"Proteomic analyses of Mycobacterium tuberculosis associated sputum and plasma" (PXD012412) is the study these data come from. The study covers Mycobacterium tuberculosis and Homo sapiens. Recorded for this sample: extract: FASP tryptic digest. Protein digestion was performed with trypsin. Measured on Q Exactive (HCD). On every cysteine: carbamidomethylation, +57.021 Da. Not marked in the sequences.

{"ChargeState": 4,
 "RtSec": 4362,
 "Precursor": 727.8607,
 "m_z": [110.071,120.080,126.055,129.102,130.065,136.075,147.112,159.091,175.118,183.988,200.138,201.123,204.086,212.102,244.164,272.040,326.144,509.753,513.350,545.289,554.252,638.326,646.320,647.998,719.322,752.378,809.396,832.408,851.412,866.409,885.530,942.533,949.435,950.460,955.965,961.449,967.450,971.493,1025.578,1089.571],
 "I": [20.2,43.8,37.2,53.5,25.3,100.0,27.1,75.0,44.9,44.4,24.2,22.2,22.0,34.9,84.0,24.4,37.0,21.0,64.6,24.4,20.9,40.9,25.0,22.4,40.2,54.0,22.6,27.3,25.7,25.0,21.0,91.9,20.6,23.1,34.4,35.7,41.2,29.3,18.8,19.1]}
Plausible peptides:
* KLM(ox)EQYGTPNNIDIWM(ox)GGVSEPLKR: 0.90
PTMs: oxidation on M3 and oxidation on M16 | Formula: C127H202N34O40S2 | Theoretical neutral mass: 2907.4259 Da | Precursor mass error: -4.2 ppm | Explained intensity: 54% | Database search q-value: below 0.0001 | Precursor neutral mass: 2907.414 Da
Marked peaks:
175.118 y1 +R
513.350 y4 +PLK
942.533 y9
1089.571 y10 +M(ox)
545.289 y10^2
638.326 y11^2 +W
752.378 y13^2 +DI
971.493 y17^2
647.998 y17^3
646.320 b5
866.409 b7 +YG
967.450 b8 +T
200.138 y3-NH3^2
949.435 b8-H2O
212.102 internal-PN
326.144 internal-PNN
554.252 internal-PNNID
136.075 imm Y
159.091 imm W